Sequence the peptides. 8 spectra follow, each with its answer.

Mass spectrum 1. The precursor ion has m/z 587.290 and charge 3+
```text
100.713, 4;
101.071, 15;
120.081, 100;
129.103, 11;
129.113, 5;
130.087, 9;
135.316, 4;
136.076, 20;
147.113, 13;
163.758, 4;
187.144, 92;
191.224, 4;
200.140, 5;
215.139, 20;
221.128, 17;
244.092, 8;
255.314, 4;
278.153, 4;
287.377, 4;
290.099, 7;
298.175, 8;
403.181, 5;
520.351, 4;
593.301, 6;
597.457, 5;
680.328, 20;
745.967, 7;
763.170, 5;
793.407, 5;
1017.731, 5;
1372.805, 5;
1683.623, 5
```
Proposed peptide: TITFQDFNLSSDLMK
Confidence in the match: strong, 90%
Could also be: nothing close
Peaks accounted for:
```text
100.713, 4 = n/a;
101.071, 15 = immonium Q;
120.081, 100 = immonium F;
129.103, 11 = y1-H2O;
129.113, 5 = n/a;
130.087, 9 = y1-NH3;
135.316, 4 = n/a;
136.076, 20 = n/a;
147.113, 13 = y1;
163.758, 4 = n/a;
187.144, 92 = a2;
191.224, 4 = n/a;
200.140, 5 = n/a;
215.139, 20 = b2;
221.128, 17 = n/a;
244.092, 8 = int QD;
255.314, 4 = n/a;
278.153, 4 = y2;
287.377, 4 = n/a;
290.099, 7 = int SSD;
298.175, 8 = b3-H2O;
403.181, 5 = int LSSD;
520.351, 4 = n/a;
593.301, 6 = y5;
597.457, 5 = n/a;
680.328, 20 = y6;
745.967, 7 = n/a;
763.170, 5 = n/a;
793.407, 5 = y7;
1017.731, 5 = n/a;
1372.805, 5 = n/a;
1683.623, 5 = n/a
```

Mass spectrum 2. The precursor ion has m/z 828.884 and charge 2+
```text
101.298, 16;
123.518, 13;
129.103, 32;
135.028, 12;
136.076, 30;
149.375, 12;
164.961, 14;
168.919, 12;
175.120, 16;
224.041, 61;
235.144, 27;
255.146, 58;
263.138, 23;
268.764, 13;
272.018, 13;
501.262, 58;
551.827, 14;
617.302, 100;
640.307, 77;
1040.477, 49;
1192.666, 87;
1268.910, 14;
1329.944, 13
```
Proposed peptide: VYDYDRLDSNGSPR
Confidence in the match: strong, 90%
Could also be: nothing close
Peaks accounted for:
```text
101.298, 16 = n/a;
123.518, 13 = n/a;
129.103, 32 = n/a;
135.028, 12 = n/a;
136.076, 30 = immonium Y;
149.375, 12 = n/a;
164.961, 14 = n/a;
168.919, 12 = n/a;
175.120, 16 = y1;
224.041, 61 = n/a;
235.144, 27 = a2;
255.146, 58 = y2-NH3;
263.138, 23 = b2;
268.764, 13 = n/a;
272.018, 13 = n/a;
501.262, 58 = y9^2;
551.827, 14 = n/a;
617.302, 100 = y6;
640.307, 77 = y11^2;
1040.477, 49 = b8;
1192.666, 87 = n/a;
1268.910, 14 = n/a;
1329.944, 13 = n/a
```

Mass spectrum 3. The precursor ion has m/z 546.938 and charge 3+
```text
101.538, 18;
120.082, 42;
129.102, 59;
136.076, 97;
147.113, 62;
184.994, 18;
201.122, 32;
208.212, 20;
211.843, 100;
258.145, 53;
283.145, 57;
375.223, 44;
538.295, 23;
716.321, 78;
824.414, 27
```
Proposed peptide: VEDRDTVGTQYVEK
Confidence in the match: strong, 90%
Could also be: nothing close
Peaks accounted for:
```text
101.538, 18 = n/a;
120.082, 42 = n/a;
129.102, 59 = y1-H2O;
136.076, 97 = immonium Y;
147.113, 62 = y1;
184.994, 18 = n/a;
201.122, 32 = a2;
208.212, 20 = n/a;
211.843, 100 = n/a;
258.145, 53 = y2-H2O;
283.145, 57 = n/a;
375.223, 44 = y3;
538.295, 23 = y4;
716.321, 78 = b6;
824.414, 27 = y7
```

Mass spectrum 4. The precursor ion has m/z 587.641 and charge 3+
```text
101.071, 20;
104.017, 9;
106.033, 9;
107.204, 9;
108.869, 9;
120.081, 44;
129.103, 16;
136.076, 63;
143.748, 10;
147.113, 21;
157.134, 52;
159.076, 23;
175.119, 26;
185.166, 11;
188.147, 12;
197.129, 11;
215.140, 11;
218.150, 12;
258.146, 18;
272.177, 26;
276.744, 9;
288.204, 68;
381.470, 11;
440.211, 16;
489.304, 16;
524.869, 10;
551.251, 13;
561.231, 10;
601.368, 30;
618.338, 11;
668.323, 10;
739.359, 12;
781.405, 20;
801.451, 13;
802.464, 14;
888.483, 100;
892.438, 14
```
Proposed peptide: EPVQDVAIQYEGTIAK
Confidence in the match: strong, 90%
Could also be: nothing close
Peaks accounted for:
```text
101.071, 20 = immonium Q;
104.017, 9 = n/a;
106.033, 9 = n/a;
107.204, 9 = n/a;
108.869, 9 = n/a;
120.081, 44 = n/a;
129.103, 16 = y1-H2O;
136.076, 63 = immonium Y;
143.748, 10 = n/a;
147.113, 21 = y1;
157.134, 52 = n/a;
159.076, 23 = n/a;
175.119, 26 = n/a;
185.166, 11 = n/a;
188.147, 12 = n/a;
197.129, 11 = n/a;
215.140, 11 = n/a;
218.150, 12 = y2;
258.146, 18 = n/a;
272.177, 26 = n/a;
276.744, 9 = n/a;
288.204, 68 = n/a;
381.470, 11 = n/a;
440.211, 16 = int PVQD;
489.304, 16 = y5;
524.869, 10 = n/a;
551.251, 13 = b5-H2O;
561.231, 10 = n/a;
601.368, 30 = n/a;
618.338, 11 = y6;
668.323, 10 = b6;
739.359, 12 = b7;
781.405, 20 = y7;
801.451, 13 = n/a;
802.464, 14 = n/a;
888.483, 100 = n/a;
892.438, 14 = y8-NH3
```

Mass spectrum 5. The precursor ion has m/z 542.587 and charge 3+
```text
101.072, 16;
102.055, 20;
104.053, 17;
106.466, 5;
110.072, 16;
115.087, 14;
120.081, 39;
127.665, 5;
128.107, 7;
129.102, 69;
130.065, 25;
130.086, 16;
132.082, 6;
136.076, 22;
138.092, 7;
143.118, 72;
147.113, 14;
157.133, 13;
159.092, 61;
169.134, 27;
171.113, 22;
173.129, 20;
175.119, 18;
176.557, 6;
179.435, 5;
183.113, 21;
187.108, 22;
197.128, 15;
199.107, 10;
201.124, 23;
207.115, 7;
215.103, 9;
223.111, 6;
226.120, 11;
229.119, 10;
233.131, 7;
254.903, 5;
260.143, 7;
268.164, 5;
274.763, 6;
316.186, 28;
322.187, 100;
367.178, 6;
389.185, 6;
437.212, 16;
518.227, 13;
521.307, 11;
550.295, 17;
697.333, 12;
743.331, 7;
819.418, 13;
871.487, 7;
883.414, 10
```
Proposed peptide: MKEEPQWM[+15.9949]LDFR
Confidence in the match: very strong, 99%
Could also be: nothing close
Peaks accounted for:
```text
101.072, 16 = immonium Q;
102.055, 20 = immonium E;
104.053, 17 = immonium M;
106.466, 5 = n/a;
110.072, 16 = n/a;
115.087, 14 = n/a;
120.081, 39 = immonium F;
127.665, 5 = n/a;
128.107, 7 = n/a;
129.102, 69 = n/a;
130.065, 25 = n/a;
130.086, 16 = n/a;
132.082, 6 = n/a;
136.076, 22 = n/a;
138.092, 7 = n/a;
143.118, 72 = n/a;
147.113, 14 = n/a;
157.133, 13 = n/a;
159.092, 61 = immonium W;
169.134, 27 = n/a;
171.113, 22 = n/a;
173.129, 20 = n/a;
175.119, 18 = y1;
176.557, 6 = n/a;
179.435, 5 = n/a;
183.113, 21 = n/a;
187.108, 22 = n/a;
197.128, 15 = n/a;
199.107, 10 = n/a;
201.124, 23 = n/a;
207.115, 7 = n/a;
215.103, 9 = n/a;
223.111, 6 = n/a;
226.120, 11 = n/a;
229.119, 10 = n/a;
233.131, 7 = n/a;
254.903, 5 = n/a;
260.143, 7 = b2;
268.164, 5 = n/a;
274.763, 6 = n/a;
316.186, 28 = n/a;
322.187, 100 = y2;
367.178, 6 = n/a;
389.185, 6 = b3;
437.212, 16 = y3;
518.227, 13 = b4;
521.307, 11 = n/a;
550.295, 17 = y4;
697.333, 12 = y5;
743.331, 7 = n/a;
819.418, 13 = y6-CH4SO;
871.487, 7 = n/a;
883.414, 10 = y6
```

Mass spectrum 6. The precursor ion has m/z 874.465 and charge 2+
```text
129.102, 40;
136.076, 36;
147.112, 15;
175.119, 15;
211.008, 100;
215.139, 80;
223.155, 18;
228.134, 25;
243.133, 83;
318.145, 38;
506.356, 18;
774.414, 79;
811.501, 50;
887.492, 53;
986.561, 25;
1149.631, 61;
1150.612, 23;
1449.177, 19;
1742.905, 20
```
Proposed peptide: EILNEYVIGQDQAKK
Confidence in the match: strong, 90%
Could also be: nothing close
Peaks accounted for:
```text
129.102, 40 = y1-H2O;
136.076, 36 = immonium Y;
147.112, 15 = y1;
175.119, 15 = n/a;
211.008, 100 = n/a;
215.139, 80 = a2;
223.155, 18 = n/a;
228.134, 25 = int LN;
243.133, 83 = b2;
318.145, 38 = n/a;
506.356, 18 = n/a;
774.414, 79 = y7;
811.501, 50 = n/a;
887.492, 53 = y8;
986.561, 25 = y9;
1149.631, 61 = y10;
1150.612, 23 = n/a;
1449.177, 19 = n/a;
1742.905, 20 = n/a
```

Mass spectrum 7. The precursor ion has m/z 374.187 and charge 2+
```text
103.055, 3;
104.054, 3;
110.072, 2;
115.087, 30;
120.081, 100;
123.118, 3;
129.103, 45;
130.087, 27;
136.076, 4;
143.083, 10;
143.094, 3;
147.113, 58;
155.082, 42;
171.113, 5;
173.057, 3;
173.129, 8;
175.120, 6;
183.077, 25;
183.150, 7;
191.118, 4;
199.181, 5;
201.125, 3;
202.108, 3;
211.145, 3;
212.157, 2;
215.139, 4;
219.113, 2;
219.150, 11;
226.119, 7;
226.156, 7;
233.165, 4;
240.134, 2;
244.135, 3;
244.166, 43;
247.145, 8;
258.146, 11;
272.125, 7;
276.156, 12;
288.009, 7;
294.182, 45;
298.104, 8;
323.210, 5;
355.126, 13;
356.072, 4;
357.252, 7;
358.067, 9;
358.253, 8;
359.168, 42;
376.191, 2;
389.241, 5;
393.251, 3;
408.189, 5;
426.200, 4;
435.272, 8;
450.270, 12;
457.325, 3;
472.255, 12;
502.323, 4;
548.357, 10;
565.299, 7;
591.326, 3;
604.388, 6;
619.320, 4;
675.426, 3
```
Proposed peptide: [-17.0265]-QADGVFK
Confidence in the match: very strong, 99%
Could also be: nothing close
Peaks accounted for:
```text
103.055, 3 = n/a;
104.054, 3 = n/a;
110.072, 2 = n/a;
115.087, 30 = n/a;
120.081, 100 = immonium F;
123.118, 3 = n/a;
129.103, 45 = y1-H2O;
130.087, 27 = y1-NH3;
136.076, 4 = n/a;
143.083, 10 = n/a;
143.094, 3 = n/a;
147.113, 58 = y1;
155.082, 42 = a2;
171.113, 5 = n/a;
173.057, 3 = int DG;
173.129, 8 = n/a;
175.120, 6 = n/a;
183.077, 25 = b2;
183.150, 7 = n/a;
191.118, 4 = n/a;
199.181, 5 = n/a;
201.125, 3 = n/a;
202.108, 3 = n/a;
211.145, 3 = n/a;
212.157, 2 = n/a;
215.139, 4 = n/a;
219.113, 2 = n/a;
219.150, 11 = int VF-CO;
226.119, 7 = n/a;
226.156, 7 = n/a;
233.165, 4 = n/a;
240.134, 2 = n/a;
244.135, 3 = n/a;
244.166, 43 = n/a;
247.145, 8 = int VF;
258.146, 11 = n/a;
272.125, 7 = int DGV;
276.156, 12 = n/a;
288.009, 7 = n/a;
294.182, 45 = y2;
298.104, 8 = b3;
323.210, 5 = n/a;
355.126, 13 = b4;
356.072, 4 = n/a;
357.252, 7 = n/a;
358.067, 9 = n/a;
358.253, 8 = n/a;
359.168, 42 = n/a;
376.191, 2 = n/a;
389.241, 5 = n/a;
393.251, 3 = y3;
408.189, 5 = n/a;
426.200, 4 = n/a;
435.272, 8 = n/a;
450.270, 12 = y4;
457.325, 3 = n/a;
472.255, 12 = n/a;
502.323, 4 = n/a;
548.357, 10 = n/a;
565.299, 7 = y5;
591.326, 3 = n/a;
604.388, 6 = n/a;
619.320, 4 = n/a;
675.426, 3 = n/a
```

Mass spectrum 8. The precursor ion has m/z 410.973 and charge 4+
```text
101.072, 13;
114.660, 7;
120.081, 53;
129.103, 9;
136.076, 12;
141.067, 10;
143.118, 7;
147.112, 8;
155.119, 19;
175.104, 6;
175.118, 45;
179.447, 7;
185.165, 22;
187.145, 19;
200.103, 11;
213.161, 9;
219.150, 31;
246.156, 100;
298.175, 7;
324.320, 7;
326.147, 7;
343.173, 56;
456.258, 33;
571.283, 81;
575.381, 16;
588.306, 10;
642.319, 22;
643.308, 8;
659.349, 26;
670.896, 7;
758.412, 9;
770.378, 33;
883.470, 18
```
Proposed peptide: RADLDAQLVADNIAR
Confidence in the match: very strong, 99%
Could also be: nothing close
Peaks accounted for:
```text
101.072, 13 = immonium Q;
114.660, 7 = n/a;
120.081, 53 = n/a;
129.103, 9 = n/a;
136.076, 12 = n/a;
141.067, 10 = n/a;
143.118, 7 = n/a;
147.112, 8 = n/a;
155.119, 19 = n/a;
175.104, 6 = n/a;
175.118, 45 = y1;
179.447, 7 = n/a;
185.165, 22 = int LV-CO;
187.145, 19 = n/a;
200.103, 11 = int AQ;
213.161, 9 = int LV;
219.150, 31 = n/a;
246.156, 100 = y2;
298.175, 7 = n/a;
324.320, 7 = n/a;
326.147, 7 = b3-NH3;
343.173, 56 = b3;
456.258, 33 = b4;
571.283, 81 = b5;
575.381, 16 = n/a;
588.306, 10 = y5;
642.319, 22 = b6;
643.308, 8 = n/a;
659.349, 26 = y6;
670.896, 7 = n/a;
758.412, 9 = y7;
770.378, 33 = b7;
883.470, 18 = b8
```

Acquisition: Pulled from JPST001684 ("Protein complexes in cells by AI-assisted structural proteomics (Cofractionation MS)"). Organism(s): Bacillus subtilis subsp. subtilis str. 168. Cleavage enzyme: trypsin. The experiment used Q Exactive as its mass spectrometer.